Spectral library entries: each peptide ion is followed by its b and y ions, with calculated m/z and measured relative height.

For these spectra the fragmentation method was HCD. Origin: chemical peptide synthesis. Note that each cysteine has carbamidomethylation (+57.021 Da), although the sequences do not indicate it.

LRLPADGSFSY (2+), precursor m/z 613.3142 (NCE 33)
Mz 182.08 intensity 8998 id y1
Mz 269.11 intensity 9599 id y2
Mz 270.19 intensity 1500 id b2
Mz 333.70 intensity 400 id b6++
Mz 362.21 intensity 400 id b7++
Mz 383.28 intensity 1200 id b3
Mz 405.73 intensity 900 id b8++
Mz 416.18 intensity 500 id y3
Mz 479.26 intensity 300 id b9++
Mz 480.33 intensity 100 id b4
Mz 522.78 intensity 800 id b10++
Mz 551.37 intensity 1500 id b5
Mz 666.39 intensity 6699 id b6
Mz 723.41 intensity 2700 id b7
Mz 810.45 intensity 9999 id b8
Mz 843.35 intensity 300 id y8
Mz 957.52 intensity 7001 id b9
Mz 1044.55 intensity 2900 id b10
Mz 1112.54 intensity 200 id y10

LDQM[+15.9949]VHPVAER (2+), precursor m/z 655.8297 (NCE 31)
Mz 175.12 intensity 1100 id y1
Mz 354.69 intensity 700 id y6++
Mz 357.18 intensity 1600 id b3
Mz 375.20 intensity 800 id y3
Mz 404.23 intensity 400 id y7++
Mz 477.74 intensity 700 id y8++
Mz 504.21 intensity 1600 id b4
Mz 541.77 intensity 1800 id y9++
Mz 571.32 intensity 9999 id y5
Mz 599.29 intensity 2199 id y10++
Mz 603.28 intensity 800 id b5
Mz 708.38 intensity 6801 id y6
Mz 740.34 intensity 1400 id b6
Mz 807.45 intensity 2500 id y7
Mz 954.48 intensity 700 id y8

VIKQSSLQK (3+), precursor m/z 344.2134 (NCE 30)
Mz 147.11 intensity 4299 id y1
Mz 275.17 intensity 3999 id y2
Mz 388.26 intensity 2700 id y3
Mz 409.74 intensity 7797 id y7++
Mz 475.29 intensity 3300 id y4
Mz 562.32 intensity 6801 id y5
Mz 690.38 intensity 9999 id y6
Mz 818.47 intensity 2099 id y7

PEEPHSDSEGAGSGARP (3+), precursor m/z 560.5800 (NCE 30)
Mz 227.10 intensity 3200 id b2
Mz 295.63 intensity 2400 id b5++
Mz 356.15 intensity 2199 id b3
Mz 396.66 intensity 3000 id b7++
Mz 400.23 intensity 2300 id y4
Mz 440.18 intensity 1700 id b8++
Mz 487.26 intensity 2500 id y5
Mz 504.70 intensity 3501 id b9++
Mz 533.21 intensity 4099 id b10++
Mz 544.28 intensity 9999 id y6
Mz 568.73 intensity 1800 id b11++
Mz 597.24 intensity 1400 id b12++
Mz 614.27 intensity 1400 id y13++
Mz 615.32 intensity 1400 id y7
Mz 662.80 intensity 3899 id y14++
Mz 672.34 intensity 5200 id y8
Mz 782.83 intensity 1100 id b16++
Mz 791.84 intensity 2400 id y16++
Mz 801.38 intensity 1500 id y9
Mz 1065.41 intensity 1300 id b10

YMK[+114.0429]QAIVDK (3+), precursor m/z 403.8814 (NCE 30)
Mz 147.11 intensity 5000 id y1
Mz 181.11 intensity 200 id y3++
Mz 237.65 intensity 400 id y4++
Mz 262.14 intensity 9999 id y2
Mz 269.13 intensity 400 id b3++
Mz 295.11 intensity 1000 id b2
Mz 333.16 intensity 300 id b4++
Mz 361.21 intensity 9301 id y3
Mz 425.22 intensity 500 id b6++
Mz 458.27 intensity 1000 id y7++
Mz 474.29 intensity 3701 id y4
Mz 523.79 intensity 200 id y8++
Mz 537.25 intensity 1300 id b3
Mz 545.33 intensity 3300 id y5
Mz 665.31 intensity 300 id b4
Mz 673.39 intensity 900 id y6
Mz 736.34 intensity 700 id b5
Mz 915.53 intensity 200 id y7

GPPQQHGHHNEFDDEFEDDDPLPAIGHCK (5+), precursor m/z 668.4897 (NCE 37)
Mz 147.11 intensity 800 id y1
Mz 155.08 intensity 2600 id b2
Mz 229.12 intensity 200 id y6+++
Mz 252.13 intensity 300 id b3
Mz 307.14 intensity 2099 id y2
Mz 380.19 intensity 300 id b4
Mz 391.70 intensity 2600 id y7++
Mz 444.20 intensity 1300 id y3
Mz 488.73 intensity 300 id b9++
Mz 496.77 intensity 700 id y9++
Mz 501.22 intensity 3000 id y4
Mz 508.25 intensity 400 id b5
Mz 545.75 intensity 500 id b10++
Mz 610.27 intensity 900 id b11++
Mz 614.31 intensity 2199 id y5
Mz 645.31 intensity 400 id b6
Mz 683.81 intensity 500 id b12++
Mz 685.35 intensity 1700 id y6
Mz 702.33 intensity 200 id b7
Mz 733.83 intensity 200 id y13++
Mz 741.32 intensity 700 id b13++
Mz 782.40 intensity 9999 id y7
Mz 798.83 intensity 2099 id b14++
Mz 839.39 intensity 400 id b8
Mz 863.35 intensity 2199 id b15++
Mz 895.48 intensity 500 id y8
Mz 936.89 intensity 300 id b16++
Mz 976.45 intensity 400 id b9
Mz 992.53 intensity 1400 id y9
Mz 1090.49 intensity 200 id b10
Mz 1327.54 intensity 200 id b23++

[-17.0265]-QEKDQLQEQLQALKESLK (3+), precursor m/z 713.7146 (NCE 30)
Mz 147.11 intensity 9501 id y1
Mz 241.08 intensity 2800 id b2
Mz 260.20 intensity 2199 id y2
Mz 302.69 intensity 500 id y5++
Mz 306.63 intensity 300 id b5++
Mz 347.23 intensity 4899 id y3
Mz 359.23 intensity 1300 id y6++
Mz 363.18 intensity 1300 id b6++
Mz 369.18 intensity 1700 id b3
Mz 394.75 intensity 2700 id y7++
Mz 427.21 intensity 2800 id b7++
Mz 458.78 intensity 3300 id y8++
Mz 476.27 intensity 4599 id y4
Mz 484.20 intensity 7201 id b4
Mz 491.73 intensity 5400 id b8++
Mz 515.32 intensity 4399 id y9++
Mz 555.76 intensity 2199 id b9++
Mz 579.35 intensity 2300 id y10++
Mz 604.37 intensity 6098 id y5
Mz 612.26 intensity 7499 id b5
Mz 643.87 intensity 3701 id y11++
Mz 676.33 intensity 500 id b11++
Mz 707.90 intensity 4099 id y12++
Mz 711.85 intensity 1600 id b12++
Mz 717.45 intensity 5898 id y6
Mz 725.35 intensity 7299 id b6
Mz 764.44 intensity 3200 id y13++
Mz 788.49 intensity 9999 id y7
Mz 828.47 intensity 1200 id y14++
Mz 853.41 intensity 4199 id b7
Mz 885.98 intensity 2700 id y15++
Mz 896.96 intensity 800 id b15++
Mz 916.55 intensity 7201 id y8
Mz 940.47 intensity 800 id b16++
Mz 950.03 intensity 300 id y16++
Mz 982.45 intensity 2500 id b8
Mz 997.02 intensity 400 id b17++
Mz 1029.63 intensity 4099 id y9
Mz 1110.51 intensity 3601 id b9
Mz 1157.69 intensity 1200 id y10
Mz 1223.59 intensity 1200 id b10
Mz 1286.73 intensity 1200 id y11
Mz 1351.65 intensity 300 id b11
Mz 1414.79 intensity 200 id y12
Mz 1535.77 intensity 300 id b13

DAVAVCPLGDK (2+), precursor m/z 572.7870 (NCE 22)
Mz 147.11 intensity 200 id y1
Mz 187.07 intensity 3501 id b2
Mz 286.14 intensity 5800 id b3
Mz 319.16 intensity 500 id y3
Mz 357.18 intensity 4299 id b4
Mz 430.22 intensity 700 id y8++
Mz 456.25 intensity 1700 id b5
Mz 479.75 intensity 4699 id y9++
Mz 529.30 intensity 1600 id y5
Mz 616.28 intensity 400 id b6
Mz 689.33 intensity 5600 id y6
Mz 788.40 intensity 5000 id y7
Mz 826.41 intensity 200 id b8
Mz 859.43 intensity 9999 id y8
Mz 958.50 intensity 1000 id y9

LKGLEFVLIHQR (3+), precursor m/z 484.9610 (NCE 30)
Mz 175.12 intensity 1100 id y1
Mz 220.62 intensity 2199 id y3++
Mz 242.19 intensity 1600 id b2
Mz 277.16 intensity 1200 id y4++
Mz 299.21 intensity 400 id b3
Mz 303.18 intensity 2400 id y2
Mz 333.71 intensity 1500 id y5++
Mz 383.24 intensity 900 id y6++
Mz 440.24 intensity 9501 id y3
Mz 456.77 intensity 1700 id y7++
Mz 521.30 intensity 1500 id y8++
Mz 541.33 intensity 500 id b5
Mz 553.32 intensity 8197 id y4
Mz 577.84 intensity 600 id y9++
Mz 606.35 intensity 9999 id y10++
Mz 666.40 intensity 9999 id y5
Mz 670.40 intensity 4599 id y11++
Mz 688.40 intensity 1999 id b6
Mz 765.47 intensity 3798 id y6
Mz 787.47 intensity 2400 id b7
Mz 900.56 intensity 1400 id b8
Mz 912.54 intensity 3000 id y7
Mz 1013.64 intensity 200 id b9
Mz 1041.58 intensity 1600 id y8

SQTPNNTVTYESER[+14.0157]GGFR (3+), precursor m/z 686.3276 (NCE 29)
Mz 216.10 intensity 3300 id b2
Mz 317.15 intensity 1100 id b3
Mz 411.71 intensity 100 id y7++
Mz 557.77 intensity 100 id y9++
Mz 608.29 intensity 700 id y10++
Mz 657.83 intensity 700 id y11++
Mz 708.35 intensity 700 id y12++
Mz 765.37 intensity 900 id y13++
Mz 822.39 intensity 1000 id y14++
Mz 870.92 intensity 9999 id y15++
Mz 921.44 intensity 3798 id y16++

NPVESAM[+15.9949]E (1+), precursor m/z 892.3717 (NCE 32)
Mz 212.10 intensity 5497 id b2
Mz 295.10 intensity 6201 id y2
Mz 311.17 intensity 9999 id b3
Mz 366.13 intensity 2400 id y3
Mz 440.21 intensity 7402 id b4
Mz 598.28 intensity 1800 id b6
Mz 778.33 intensity 3601 id y7